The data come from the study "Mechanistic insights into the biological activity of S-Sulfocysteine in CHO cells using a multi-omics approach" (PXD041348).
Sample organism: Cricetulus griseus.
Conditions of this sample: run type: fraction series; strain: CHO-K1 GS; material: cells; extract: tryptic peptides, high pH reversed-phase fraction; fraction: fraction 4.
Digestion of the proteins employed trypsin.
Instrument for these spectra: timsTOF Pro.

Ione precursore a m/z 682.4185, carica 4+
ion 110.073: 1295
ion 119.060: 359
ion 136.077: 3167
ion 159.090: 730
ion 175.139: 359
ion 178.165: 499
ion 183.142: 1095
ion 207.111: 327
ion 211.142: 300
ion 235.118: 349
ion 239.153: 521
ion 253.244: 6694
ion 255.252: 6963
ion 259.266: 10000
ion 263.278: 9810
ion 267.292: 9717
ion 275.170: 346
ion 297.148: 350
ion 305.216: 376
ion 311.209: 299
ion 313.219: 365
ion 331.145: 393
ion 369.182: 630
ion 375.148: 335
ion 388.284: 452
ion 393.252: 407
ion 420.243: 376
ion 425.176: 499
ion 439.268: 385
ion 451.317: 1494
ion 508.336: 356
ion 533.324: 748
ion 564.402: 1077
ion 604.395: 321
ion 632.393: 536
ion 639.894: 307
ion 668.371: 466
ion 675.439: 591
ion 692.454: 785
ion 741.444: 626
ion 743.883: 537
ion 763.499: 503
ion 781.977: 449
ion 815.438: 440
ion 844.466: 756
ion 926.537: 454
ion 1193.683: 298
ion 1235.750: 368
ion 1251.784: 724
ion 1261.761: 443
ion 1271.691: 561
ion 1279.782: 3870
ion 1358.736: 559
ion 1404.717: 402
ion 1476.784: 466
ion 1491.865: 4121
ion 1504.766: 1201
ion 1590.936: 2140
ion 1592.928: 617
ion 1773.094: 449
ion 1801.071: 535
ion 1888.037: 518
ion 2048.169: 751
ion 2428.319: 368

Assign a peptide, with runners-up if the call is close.
[TMTpro]-DIVNTK[TMTpro]PDVPLYAQLK[TMTpro] - high, 90%

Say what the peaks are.
- immonium Y, 136.077
- tag ion, 305.216
- b1, 420.243
- y1, 451.317
- b2, 533.324
- y2, 564.402
- a3, 604.395
- b3, 632.393
- y3-NH3, 675.439
- y3, 692.454
- y4, 763.499
- a6, 1251.784
- b6-H2O, 1261.761
- b6, 1279.782
- b8, 1491.865
- b9, 1590.936
- b11, 1801.071

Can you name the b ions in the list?
b1, b2, b3, b6, b8, b9 and b11.